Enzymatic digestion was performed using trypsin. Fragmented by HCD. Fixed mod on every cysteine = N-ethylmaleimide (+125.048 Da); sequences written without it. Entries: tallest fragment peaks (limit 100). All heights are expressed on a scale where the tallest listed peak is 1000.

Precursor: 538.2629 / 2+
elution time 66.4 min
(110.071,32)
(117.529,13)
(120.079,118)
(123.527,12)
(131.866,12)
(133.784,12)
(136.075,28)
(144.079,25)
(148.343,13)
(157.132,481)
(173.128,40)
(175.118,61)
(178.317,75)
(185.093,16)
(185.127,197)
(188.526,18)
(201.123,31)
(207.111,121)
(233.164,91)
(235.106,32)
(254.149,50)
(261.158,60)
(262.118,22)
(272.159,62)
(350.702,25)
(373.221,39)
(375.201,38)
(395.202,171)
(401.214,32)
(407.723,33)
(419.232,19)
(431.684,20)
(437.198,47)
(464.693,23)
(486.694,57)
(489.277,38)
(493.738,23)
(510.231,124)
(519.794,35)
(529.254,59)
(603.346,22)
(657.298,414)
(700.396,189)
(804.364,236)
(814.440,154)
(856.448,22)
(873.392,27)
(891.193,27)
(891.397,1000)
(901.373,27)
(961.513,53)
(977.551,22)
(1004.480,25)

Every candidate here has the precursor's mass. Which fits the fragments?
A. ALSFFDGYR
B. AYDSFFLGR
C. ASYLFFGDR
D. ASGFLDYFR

Answer: A
Matched b and y ions per candidate: 10 for A, 3 for B, 2 for C and 2 for D.

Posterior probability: 99%
Labelled peaks: immonium F = 120.079, immonium Y = 136.075, a2 = 157.132, internal-LS-CO = 173.128, y1 = 175.118, b2 = 185.127, internal-LS = 201.123, internal-SF-CO = 207.111, internal-SF = 235.106, b3-H2O = 254.149, b3 = 272.159, y3 = 395.202, b4-H2O = 401.214, b4 = 419.232, y7-H2O++ = 437.198, y8-H2O++ = 493.738, y4 = 510.231, prec-H2O++ = 529.254, y5 = 657.298, y6 = 804.364, y7-H2O = 873.392, y7 = 891.397, y8 = 1004.480